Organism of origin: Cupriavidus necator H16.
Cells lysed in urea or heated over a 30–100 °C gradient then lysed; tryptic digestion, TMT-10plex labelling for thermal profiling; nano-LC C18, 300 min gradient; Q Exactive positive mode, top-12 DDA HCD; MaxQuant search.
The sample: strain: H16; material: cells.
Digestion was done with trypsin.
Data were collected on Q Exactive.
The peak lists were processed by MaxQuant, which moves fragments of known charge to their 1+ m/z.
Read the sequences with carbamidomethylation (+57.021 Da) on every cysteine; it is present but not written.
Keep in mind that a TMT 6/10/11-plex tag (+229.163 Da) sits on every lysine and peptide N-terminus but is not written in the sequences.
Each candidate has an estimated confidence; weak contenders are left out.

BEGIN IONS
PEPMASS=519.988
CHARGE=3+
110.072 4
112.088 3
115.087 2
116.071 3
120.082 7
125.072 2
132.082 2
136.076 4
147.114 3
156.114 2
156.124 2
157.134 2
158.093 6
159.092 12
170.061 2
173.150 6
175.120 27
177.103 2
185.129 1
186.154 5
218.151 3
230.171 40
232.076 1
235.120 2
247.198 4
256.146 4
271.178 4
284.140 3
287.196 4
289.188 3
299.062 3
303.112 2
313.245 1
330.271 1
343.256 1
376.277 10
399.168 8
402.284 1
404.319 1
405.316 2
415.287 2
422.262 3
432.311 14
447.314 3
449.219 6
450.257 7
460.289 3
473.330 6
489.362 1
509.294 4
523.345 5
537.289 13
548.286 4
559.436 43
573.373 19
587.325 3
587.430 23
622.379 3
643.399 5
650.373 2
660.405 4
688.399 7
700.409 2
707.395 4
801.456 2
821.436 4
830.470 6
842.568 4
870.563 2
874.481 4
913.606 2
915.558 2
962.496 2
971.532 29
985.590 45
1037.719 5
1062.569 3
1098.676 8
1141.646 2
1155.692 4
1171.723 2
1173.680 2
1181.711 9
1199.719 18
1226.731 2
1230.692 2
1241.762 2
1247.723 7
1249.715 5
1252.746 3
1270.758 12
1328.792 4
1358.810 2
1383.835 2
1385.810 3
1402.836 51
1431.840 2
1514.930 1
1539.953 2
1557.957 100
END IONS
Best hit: KPWDITALR (secure, 99%)
Modified residues: only the fixed ones; Chemical formula: C67[13C]8H122N16[15N]2O17; Monoisotopic mass: 1556.9444 Da; From protein: Response regulator (H16_A3117, Q0K729); Residues: 114-122
Assigned peaks:
* 112.09 = imm R-NH3
* 158.09 = y1-NH3
* 159.09 = imm W
* 175.12 = y1
* 230.17 = cleaved tag
* 271.18 = y2-NH3
* 399.17 = internal PWD
* 460.29 = y4
* 559.44 = a1
* 573.37 = y5
* 587.43 = b1
* 688.40 = y6
* 842.57 = a3
* 870.56 = b3
* 874.48 = y7
* 971.53 = y8
* 985.59 = b4
* 1098.68 = b5
* 1171.72 = a6
* 1181.71 = b6-H2O
* 1199.72 = b6
* 1252.75 = b7-H2O
* 1270.76 = b7
* 1383.84 = b8
* 1557.96 = prec